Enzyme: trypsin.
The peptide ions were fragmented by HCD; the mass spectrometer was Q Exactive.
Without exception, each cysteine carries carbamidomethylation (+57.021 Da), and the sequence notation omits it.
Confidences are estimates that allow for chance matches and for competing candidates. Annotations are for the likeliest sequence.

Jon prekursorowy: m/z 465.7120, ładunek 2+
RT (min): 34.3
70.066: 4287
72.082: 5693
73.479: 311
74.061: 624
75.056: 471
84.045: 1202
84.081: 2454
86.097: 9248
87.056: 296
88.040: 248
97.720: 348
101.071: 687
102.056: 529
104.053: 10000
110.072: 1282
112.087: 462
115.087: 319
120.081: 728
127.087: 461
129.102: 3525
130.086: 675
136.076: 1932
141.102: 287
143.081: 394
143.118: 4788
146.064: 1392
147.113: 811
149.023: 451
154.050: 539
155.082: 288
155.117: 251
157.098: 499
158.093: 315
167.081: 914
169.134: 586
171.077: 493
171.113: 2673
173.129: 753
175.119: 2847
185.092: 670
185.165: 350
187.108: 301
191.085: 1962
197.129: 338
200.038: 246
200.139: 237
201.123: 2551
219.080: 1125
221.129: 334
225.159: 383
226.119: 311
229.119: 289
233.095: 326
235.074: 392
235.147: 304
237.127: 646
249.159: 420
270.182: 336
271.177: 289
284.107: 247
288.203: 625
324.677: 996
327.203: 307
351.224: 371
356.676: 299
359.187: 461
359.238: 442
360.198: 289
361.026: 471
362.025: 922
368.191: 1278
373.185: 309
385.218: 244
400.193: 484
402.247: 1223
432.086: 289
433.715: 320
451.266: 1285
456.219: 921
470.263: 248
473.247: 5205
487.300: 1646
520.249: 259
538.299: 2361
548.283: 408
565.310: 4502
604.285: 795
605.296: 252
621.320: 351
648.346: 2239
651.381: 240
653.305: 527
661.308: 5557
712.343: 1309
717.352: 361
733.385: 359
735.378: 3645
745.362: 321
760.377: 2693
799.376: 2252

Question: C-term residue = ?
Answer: R, arginine.

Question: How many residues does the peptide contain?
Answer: The peptide is 7 residues long.

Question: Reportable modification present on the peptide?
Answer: Yes, list oxidation on M3.

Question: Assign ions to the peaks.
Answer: [(86.097, "L/I immonium"), (87.056, "N immonium"), (104.053, "M immonium"), (112.087, "R-NH3 immonium"), (136.076, "Y immonium"), (158.093, "y1-NH3+"), (175.119, "y1+"), (191.085, "a2+"), (219.080, "b2+"), (271.177, "y2-NH3+"), (288.203, "y2+"), (324.677, "y5-CH4SO++"), (356.676, "y5++"), (368.191, "y6-CH4SO++"), (385.218, "y3-NH3+"), (400.193, "y6++"), (402.247, "y3+"), (433.715, "parent-CH4SO++"), (548.283, "y4-NH3+"), (565.310, "y4+"), (648.346, "y5-CH4SO+"), (712.343, "y5+"), (735.378, "y6-CH4SO+"), (799.376, "y6+")]

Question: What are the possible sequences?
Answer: MSM[Oxidation]YNLR
Probability: 0.99
Another precursor seems to contribute: GIVGM[Oxidation]PGQR/2 at m/z 465.74, with b2+ 171.113, b3+ 270.182, b4+ 327.203, y3+ 360.198, y5+ 604.285, y6+ 661.308, y7+ 760.377